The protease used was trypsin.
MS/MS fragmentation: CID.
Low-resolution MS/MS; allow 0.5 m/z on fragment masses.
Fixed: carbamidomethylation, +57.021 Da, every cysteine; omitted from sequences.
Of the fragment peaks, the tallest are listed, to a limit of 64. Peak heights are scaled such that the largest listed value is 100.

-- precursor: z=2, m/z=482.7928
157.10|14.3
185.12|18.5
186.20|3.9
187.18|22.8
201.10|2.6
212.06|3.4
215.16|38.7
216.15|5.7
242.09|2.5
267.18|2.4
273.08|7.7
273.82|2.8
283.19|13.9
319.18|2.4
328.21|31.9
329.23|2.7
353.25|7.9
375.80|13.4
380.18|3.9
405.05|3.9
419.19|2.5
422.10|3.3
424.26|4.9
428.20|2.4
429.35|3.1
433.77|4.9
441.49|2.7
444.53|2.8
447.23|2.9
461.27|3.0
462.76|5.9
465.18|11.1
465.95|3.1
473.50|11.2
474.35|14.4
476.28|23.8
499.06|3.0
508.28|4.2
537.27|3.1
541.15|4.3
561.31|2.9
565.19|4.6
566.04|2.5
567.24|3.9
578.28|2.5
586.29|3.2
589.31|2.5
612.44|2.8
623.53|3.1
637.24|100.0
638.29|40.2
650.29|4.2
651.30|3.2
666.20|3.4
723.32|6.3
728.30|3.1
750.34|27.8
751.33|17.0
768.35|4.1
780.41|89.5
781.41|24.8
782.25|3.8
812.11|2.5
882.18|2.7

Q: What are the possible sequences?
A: AIGGELASIK[+6.0201]
Match confidence: 99%
Lower-ranked matches: n/a

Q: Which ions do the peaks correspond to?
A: 353.25 y3+; 424.26 y4+; 537.27 y5+; 723.32 y7+; 780.41 y8+; 185.12 b2+; 242.09 b3+; 428.20 b5+; 612.44 b7+; 157.10 a2+; 781.41 y8+ M+1

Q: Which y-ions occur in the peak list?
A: y3, y4, y5, y7 and y8.

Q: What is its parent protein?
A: Macrophage mannose receptor 1 (Mrc1, Q61830), residues 682 to 691.

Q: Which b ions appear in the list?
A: b2, b3, b5 and b7.